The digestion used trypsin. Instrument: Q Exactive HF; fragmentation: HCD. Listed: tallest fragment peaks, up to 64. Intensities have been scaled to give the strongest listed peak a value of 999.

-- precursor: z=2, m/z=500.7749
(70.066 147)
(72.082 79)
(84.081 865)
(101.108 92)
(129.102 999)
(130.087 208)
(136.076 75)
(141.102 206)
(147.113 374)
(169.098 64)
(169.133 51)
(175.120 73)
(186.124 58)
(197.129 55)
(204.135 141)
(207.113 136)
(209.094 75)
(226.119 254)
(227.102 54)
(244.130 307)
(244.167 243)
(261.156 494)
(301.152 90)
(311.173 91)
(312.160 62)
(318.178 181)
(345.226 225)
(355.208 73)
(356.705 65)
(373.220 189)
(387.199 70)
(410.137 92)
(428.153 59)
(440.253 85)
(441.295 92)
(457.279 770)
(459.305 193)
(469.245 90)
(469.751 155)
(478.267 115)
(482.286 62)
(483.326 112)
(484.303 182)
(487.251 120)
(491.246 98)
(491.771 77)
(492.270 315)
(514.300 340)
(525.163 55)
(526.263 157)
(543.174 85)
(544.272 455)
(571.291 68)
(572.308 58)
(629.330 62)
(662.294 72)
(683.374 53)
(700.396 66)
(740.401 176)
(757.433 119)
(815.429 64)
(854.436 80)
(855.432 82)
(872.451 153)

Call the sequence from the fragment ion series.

The precursor at m/z 500.7749 with charge 2+ has a neutral mass of 999.535 Da.

y series, C-terminal end first, starting from the mass of water plus a proton (19.018):
y1 147.113: +128.095 = K
y2 261.156: +114.043 = N
y4 457.279: +196.123 = possibly P + V
y5 572.308: +115.029 = D
y6 700.396: +128.088 = K
y7 815.429: +115.033 = D
Delta mass, final y ion to intact peptide (MH+): 185.11 = possibly G + K

b ladder (N-terminus first), start = proton (1.007):
b 186.124: +185.117 = possibly G + K
b 301.152: +115.028 = D
b 544.272: +243.120 = possibly D + K, or G + W, or R + S
b 740.401: +196.129 = possibly P + V
b 854.436: +114.035 = N
Final b -> MH+ less water: 128.10 = K

From these steps alone: <gap 185.117>DKD<gap 196.129>NK.

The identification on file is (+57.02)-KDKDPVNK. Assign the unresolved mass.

185.117 Da is (+57.02)-K, whose residues add up to 185.116.
196.129 Da is PV, whose residues add up to 196.121.
Peptide mass: 999.535 Da (calculated).

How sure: 90%
Assigned peaks: imm P 70.066; imm V 72.082; imm K-NH3 84.081; imm K 101.108; y(1)-H2O 129.102; y(1)-NH3 130.087; y(1) 147.113; b(1) 186.124; y(2)-NH3 244.130; y(2) 261.156; b(2) 301.152; PVN internal 311.173; b(5)-H2O++ 312.160; y(4)-NH3 440.253; y(4) 457.279; precursor-H2O++ 491.771; precursor-NH3++ 492.270; b(4)-H2O 526.263; b(4) 544.272; y(5) 572.308; y(6)-NH3 683.374; y(6) 700.396; b(6) 740.401; y(7) 815.429; b(7) 854.436; b(7) iso1 855.432